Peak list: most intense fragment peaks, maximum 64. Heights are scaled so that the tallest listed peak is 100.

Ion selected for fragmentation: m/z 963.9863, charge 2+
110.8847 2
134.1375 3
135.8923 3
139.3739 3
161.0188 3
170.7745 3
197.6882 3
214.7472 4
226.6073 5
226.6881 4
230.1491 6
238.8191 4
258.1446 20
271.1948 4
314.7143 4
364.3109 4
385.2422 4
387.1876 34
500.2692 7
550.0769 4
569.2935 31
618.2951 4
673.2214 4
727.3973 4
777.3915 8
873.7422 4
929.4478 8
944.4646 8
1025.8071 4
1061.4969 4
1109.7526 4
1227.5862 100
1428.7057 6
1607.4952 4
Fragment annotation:
| m/z | ion |
|---|---|
| 944.4646 | y9 |
| 1227.5862 | y12 |
| 258.1446 | b2 |
| 387.1876 | b3 |
| 500.2692 | b4 |
| 569.2935 | b5-H2O |
| 230.1491 | a2 |
Candidate: (+57.02)-TVELSIPADPANLDSEAK (less likely, 35%); or another sequence or form (more likely than not, 65%)
Measured neutral mass: 1925.958 Da

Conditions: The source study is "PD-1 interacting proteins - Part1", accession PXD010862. Material from Mus musculus was analysed. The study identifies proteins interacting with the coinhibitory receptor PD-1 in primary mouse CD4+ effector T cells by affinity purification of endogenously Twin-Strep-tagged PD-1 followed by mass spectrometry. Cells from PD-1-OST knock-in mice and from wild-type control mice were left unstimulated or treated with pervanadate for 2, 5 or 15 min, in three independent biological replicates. Conditions of this sample: material: CD4+ effector T cells; extract: Strep-Tactin affinity purification of PD-1 complexes. Peptides were produced with trypsin as the protease. Measurements were performed with Orbitrap Fusion Lumos as the instrument. These are deconvoluted peaks, so an ion of higher charge, the precursor included, can appear at its 1+ m/z.